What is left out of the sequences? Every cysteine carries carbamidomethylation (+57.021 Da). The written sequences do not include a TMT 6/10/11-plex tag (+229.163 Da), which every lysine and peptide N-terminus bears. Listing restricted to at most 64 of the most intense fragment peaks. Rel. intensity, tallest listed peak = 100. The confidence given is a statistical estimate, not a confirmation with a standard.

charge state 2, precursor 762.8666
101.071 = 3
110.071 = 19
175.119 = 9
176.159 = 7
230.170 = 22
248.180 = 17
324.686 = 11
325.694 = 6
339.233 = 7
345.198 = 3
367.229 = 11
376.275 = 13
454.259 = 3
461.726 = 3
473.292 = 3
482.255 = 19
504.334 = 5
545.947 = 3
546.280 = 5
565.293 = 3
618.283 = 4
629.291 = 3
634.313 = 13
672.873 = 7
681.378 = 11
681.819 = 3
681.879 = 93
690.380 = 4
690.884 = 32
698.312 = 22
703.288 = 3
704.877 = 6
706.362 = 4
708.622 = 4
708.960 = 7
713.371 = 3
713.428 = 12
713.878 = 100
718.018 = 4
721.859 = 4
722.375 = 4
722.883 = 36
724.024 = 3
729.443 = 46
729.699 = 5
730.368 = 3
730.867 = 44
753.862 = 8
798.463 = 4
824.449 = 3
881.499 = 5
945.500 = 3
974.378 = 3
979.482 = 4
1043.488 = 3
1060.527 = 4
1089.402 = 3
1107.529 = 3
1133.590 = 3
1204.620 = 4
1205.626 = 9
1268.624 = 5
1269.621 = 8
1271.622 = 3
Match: HDM(+15.99)S(+79.97)PQQK
Conf.: 99%
Mods: oxidation on M3 and phosphorylation on S4 | Monoisotopic mass: 1523.7209 Da | Share of listed intensity explained: 47% | Source protein: Serrate RNA effector molecule homolog (srrt, Q66I22) | Location: 75-82 | Taxon: Danio rerio | Precursor neutral mass: 1523.719 Da | Order taken from the database: P5-Q6
Peak annotations: immonium Q (101.071); immonium H (110.071); tag ion (230.170); a1 (339.233); b1 (367.229); y1 (376.275); a2 (454.259); b2 (482.255); y2 (504.334); b3-CH4SO (565.293); b3 (629.291); b4-H3PO4 (698.312); parent-H3PO4^2+ (713.878); y4 (729.443); parent-CH4SO^2+ (730.867); parent-H2O^2+ (753.862); y5-H3PO4 (798.463); y6-H3PO4 (945.500); y6-CH4SO (979.482); y6 (1043.488); y7-H3PO4 (1060.527)

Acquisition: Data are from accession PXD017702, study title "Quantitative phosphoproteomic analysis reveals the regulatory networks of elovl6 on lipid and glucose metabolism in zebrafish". The sample originates from Danio rerio. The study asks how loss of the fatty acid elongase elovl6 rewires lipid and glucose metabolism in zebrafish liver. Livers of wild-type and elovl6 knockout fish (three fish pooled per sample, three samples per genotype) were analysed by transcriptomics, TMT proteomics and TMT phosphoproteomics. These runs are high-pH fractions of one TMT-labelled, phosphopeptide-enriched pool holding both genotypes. The peptides come from proteins digested with trypsin. The peptide ions were fragmented by HCD; the mass spectrometer was Q Exactive Plus.